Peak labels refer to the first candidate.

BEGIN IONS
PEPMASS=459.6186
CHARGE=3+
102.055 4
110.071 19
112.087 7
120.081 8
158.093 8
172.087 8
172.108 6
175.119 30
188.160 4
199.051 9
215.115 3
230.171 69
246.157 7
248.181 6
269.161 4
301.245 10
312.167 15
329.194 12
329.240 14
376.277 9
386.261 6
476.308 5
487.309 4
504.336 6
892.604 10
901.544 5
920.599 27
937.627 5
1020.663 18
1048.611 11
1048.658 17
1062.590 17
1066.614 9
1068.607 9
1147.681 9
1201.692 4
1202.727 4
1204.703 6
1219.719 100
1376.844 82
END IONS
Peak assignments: 175.119 y1 | 329.194 y3 | 901.544 y6 | 1048.611 y7 | 329.240 b1 | 476.308 b2 | 920.599 b4 | 1048.658 b5 | 1202.727 b7 | 158.093 y1-NH3 | 215.115 y2-NH3 | 312.167 y3-NH3 | 301.245 a1 | 892.604 a4 | 1020.663 a5 | 1376.844 prec | 112.087 immonium R-NH3 | 120.081 immonium F | 230.171 tag ion
Possible identities:
  [TMT6plex]-VFSK[TMT6plex]QPGR, probability 99%
Modified residues: a TMT 6/10/11-plex tag on the N-terminus and a TMT 6/10/11-plex tag on K4; Bond coverage: 5 of 7; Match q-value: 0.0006; Protein match: Signal recognition particle subunit SRP54 (SRP54, P61011); Protein positions: 395-402; Taxon: Homo sapiens; Neutral mass: 1375.834 Da

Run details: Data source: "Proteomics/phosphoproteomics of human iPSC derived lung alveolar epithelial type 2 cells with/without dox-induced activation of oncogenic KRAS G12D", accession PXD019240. Sample origin: Homo sapiens. Conditions of this sample: strain: iPSC line with NKX2-1 GFP and SFTPC tdTomato reporters; material: iPSC-derived alveolar epithelial type 2 cells; genotype: doxycycline-inducible KRAS G12D in AAVS1; extract: whole proteome; tmt mix: doxycycline vs vehicle. The protease used was trypsin. The mass spectrometer used for acquisition was Q Exactive HF-X. Where isotope peaks gave a fragment's charge, it was converted to its singly charged m/z.